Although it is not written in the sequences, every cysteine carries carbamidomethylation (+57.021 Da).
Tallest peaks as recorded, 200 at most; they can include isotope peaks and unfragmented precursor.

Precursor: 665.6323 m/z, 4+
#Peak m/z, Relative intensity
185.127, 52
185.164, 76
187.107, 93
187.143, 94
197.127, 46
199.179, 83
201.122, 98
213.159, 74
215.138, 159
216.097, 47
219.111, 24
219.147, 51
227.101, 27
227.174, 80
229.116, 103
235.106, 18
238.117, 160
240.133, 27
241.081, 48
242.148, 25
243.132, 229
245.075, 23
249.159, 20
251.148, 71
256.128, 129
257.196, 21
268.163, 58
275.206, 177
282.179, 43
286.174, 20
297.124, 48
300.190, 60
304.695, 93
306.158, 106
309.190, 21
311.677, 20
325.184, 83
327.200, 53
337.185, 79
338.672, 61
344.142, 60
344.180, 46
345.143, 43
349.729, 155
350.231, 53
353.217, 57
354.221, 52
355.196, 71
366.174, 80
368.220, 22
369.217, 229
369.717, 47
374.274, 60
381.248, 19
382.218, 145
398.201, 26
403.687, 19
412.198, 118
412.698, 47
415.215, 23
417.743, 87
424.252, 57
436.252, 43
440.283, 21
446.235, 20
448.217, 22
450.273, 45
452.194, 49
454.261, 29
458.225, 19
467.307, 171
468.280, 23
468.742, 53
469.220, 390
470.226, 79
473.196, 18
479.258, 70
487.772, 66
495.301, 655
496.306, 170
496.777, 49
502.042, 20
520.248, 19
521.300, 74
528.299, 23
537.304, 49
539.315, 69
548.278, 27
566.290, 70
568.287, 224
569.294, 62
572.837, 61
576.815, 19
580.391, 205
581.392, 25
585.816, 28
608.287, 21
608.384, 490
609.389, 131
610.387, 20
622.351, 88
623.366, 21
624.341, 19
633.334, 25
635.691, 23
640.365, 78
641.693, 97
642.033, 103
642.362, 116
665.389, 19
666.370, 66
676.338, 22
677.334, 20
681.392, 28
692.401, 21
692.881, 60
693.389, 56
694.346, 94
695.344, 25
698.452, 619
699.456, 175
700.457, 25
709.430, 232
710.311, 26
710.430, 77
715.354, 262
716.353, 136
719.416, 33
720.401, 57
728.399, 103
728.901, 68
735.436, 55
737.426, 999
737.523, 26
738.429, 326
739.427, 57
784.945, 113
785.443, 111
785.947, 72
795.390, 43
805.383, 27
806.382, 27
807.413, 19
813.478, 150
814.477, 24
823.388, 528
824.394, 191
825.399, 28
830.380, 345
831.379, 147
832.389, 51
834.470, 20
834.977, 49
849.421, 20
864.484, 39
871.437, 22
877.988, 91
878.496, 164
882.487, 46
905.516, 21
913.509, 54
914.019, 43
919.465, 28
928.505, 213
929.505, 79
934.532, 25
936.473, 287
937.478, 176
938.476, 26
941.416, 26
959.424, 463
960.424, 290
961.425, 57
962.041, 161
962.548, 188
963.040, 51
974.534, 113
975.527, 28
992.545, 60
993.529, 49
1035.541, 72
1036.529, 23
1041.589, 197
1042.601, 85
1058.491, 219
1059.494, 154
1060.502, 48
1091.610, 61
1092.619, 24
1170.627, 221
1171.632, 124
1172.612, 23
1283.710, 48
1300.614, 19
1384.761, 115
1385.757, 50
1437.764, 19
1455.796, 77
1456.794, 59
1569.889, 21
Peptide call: RPGAILEPASVLATLELDDPNLVKK
P(correct): 99%
Mods: none; Monoisotopic mass: 2658.4956 Da; Error: +1.7 ppm; Matched intensity: 61%; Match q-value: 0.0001; Protein: Acetyl-CoA carboxylase (TRIADDRAFT_22916, B3RSH2); Residues: 716-740; Order not fixed by the main ion series: R1-A4, P20-L22
What each peak is:
| m/z | ion |
|---|---|
| 185.127 | int. AI |
| 185.164 | int. VL-CO |
| 187.107 | int. SV |
| 187.143 | int. TL-CO |
| 197.127 | int. TL-H2O |
| 199.179 | int. IL-CO |
| 201.122 | int. LD-CO |
| 213.159 | int. VL |
| 215.138 | int. TL |
| 227.101 | int. EP |
| 227.174 | int. IL |
| 229.116 | int. LD |
| 238.117 | int. PAS-H2O |
| 242.148 | int. GAI |
| 243.132 | int. LE |
| 256.128 | int. PAS |
| 257.196 | y(2)-H2O |
| 268.163 | int. LAT-H2O |
| 275.206 | y(2) |
| 282.179 | int. SVL-H2O |
| 286.174 | int. LAT |
| 300.190 | int. SVL |
| 304.695 | b(6)++ |
| 325.184 | int. PNL |
| 327.200 | int. NLV |
| 344.142 | int. LDD |
| 344.180 | int. TLE |
| 349.729 | y(6)++ |
| 350.231 | y(6)++ M+1 |
| 354.221 | a(4) |
| 355.196 | int. PASV |
| 369.217 | b(7)++ |
| 369.717 | b(7)++ M+1 |
| 374.274 | y(3) |
| 382.218 | b(4) |
| 415.215 | int. ATLE |
| 417.743 | b(8)++ |
| 424.252 | int. PNLV |
| 467.307 | a(5) |
| 468.280 | int. PASVL |
| 487.772 | b(10)-H2O++ |
| 495.301 | b(5) |
| 496.306 | b(5) M+1 |
| 496.777 | b(10)++ |
| 521.300 | y(9)++ |
| 537.304 | b(11)-H2O++ |
| 539.315 | int. PASVLA |
| 576.815 | y(10)-H2O++ |
| 580.391 | a(6) |
| 581.392 | a(6) M+1 |
| 585.816 | y(10)++ |
| 608.384 | b(6) |
| 609.389 | b(6) M+1 |
| 641.693 | y(18)+++ |
| 642.033 | y(18)+++ M+1 |
| 642.362 | y(18)+++ M+2 |
| 692.881 | y(12)++ |
| 698.452 | y(6) |
| 699.456 | y(6) M+1 |
| 700.457 | y(6) M+2 |
| 709.430 | a(7) |
| 710.430 | a(7) M+1 |
| 719.416 | b(7)-H2O |
| 720.401 | b(7)-NH3 |
| 728.399 | y(13)++ |
| 728.901 | y(13)++ M+1 |
| 737.426 | b(7) |
| 738.429 | b(7) M+1 |
| 739.427 | b(7) M+2 |
| 784.945 | y(14)++ |
| 785.443 | y(14)++ M+1 |
| 785.947 | y(14)++ M+2 |
| 813.478 | y(7) |
| 814.477 | y(7) M+1 |
| 834.470 | b(8) |
| 877.988 | y(16)++ |
| 878.496 | y(16)++ M+1 |
| 905.516 | b(9) |
| 913.509 | y(17)++ |
| 914.019 | y(17)++ M+1 |
| 928.505 | y(8) |
| 929.505 | y(8) M+1 |
| 962.041 | y(18)++ |
| 962.548 | y(18)++ M+1 |
| 974.534 | b(10)-H2O |
| 992.545 | b(10) |
| 1041.589 | y(9) |
| 1042.601 | y(9) M+1 |
| 1091.610 | b(11) |
| 1092.619 | b(11) M+1 |
| 1170.627 | y(10) |
| 1171.632 | y(10) M+1 |
| 1283.710 | y(11) |
| 1384.761 | y(12) |
| 1385.757 | y(12) M+1 |
| 1455.796 | y(13) |
| 1456.794 | y(13) M+1 |
Looks chimeric with: LHDLSQELVEDFVYMR, 3+, precursor 665.33. Ions: b(2) 251.148, y(2) 306.158, b(3) 366.174, y(3) 469.220, b(4) 479.258, b(5) 566.290, y(4) 568.287, b(6) 694.346, y(5) 715.354, b(7) 823.388, y(6) 830.380, b(8) 936.473, y(7) 959.424, b(9) 1035.541, y(8) 1058.491, y(10) 1300.614

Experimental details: Taxonomy: Trichoplax sp. H2. Recorded for this sample: material: whole animals. Protease used: trypsin. Mass spectrometer: Q Exactive. Fragmentation method: HCD.